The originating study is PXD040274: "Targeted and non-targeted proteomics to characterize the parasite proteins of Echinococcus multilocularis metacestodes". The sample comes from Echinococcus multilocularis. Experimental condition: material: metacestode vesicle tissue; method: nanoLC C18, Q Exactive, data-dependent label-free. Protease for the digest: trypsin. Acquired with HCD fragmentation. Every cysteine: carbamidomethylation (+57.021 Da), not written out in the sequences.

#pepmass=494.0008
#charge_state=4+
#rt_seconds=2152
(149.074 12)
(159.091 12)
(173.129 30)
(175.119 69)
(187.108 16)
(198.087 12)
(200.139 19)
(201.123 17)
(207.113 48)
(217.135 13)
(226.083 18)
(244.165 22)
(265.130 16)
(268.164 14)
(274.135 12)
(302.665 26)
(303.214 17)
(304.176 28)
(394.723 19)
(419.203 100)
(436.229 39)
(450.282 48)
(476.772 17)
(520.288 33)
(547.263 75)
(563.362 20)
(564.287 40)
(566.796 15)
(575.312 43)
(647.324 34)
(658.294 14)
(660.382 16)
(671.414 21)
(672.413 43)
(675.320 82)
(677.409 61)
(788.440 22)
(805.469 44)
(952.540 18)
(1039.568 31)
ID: RFDQQMQSFQNLFKR
Conf.: near certain, 99%
Elemental formula: C87H133N27O24S
Intensity explained: 66%
Bonds covered: 12 of 14
Observed mass: 1971.974 Da
Order not fixed by the main ion series: R1-F2, M6-Q7
Peak identities:
175.12 → y(1)
303.21 → y(2)
450.28 → y(3)
563.36 → y(4)
677.41 → y(5)
805.47 → y(6)
952.54 → y(7)
476.77 → y(7)++
1039.57 → y(8)
520.29 → y(8)++
304.18 → b(2)
419.20 → b(3)
547.26 → b(4)
274.14 → b(4)++
675.32 → b(5)
660.38 → y(5)-NH3
788.44 → y(6)-NH3
394.72 → y(6)-NH3++
575.31 → y(9)-H2O++
265.13 → b(4)-H2O++
658.29 → b(5)-NH3
647.32 → a(5)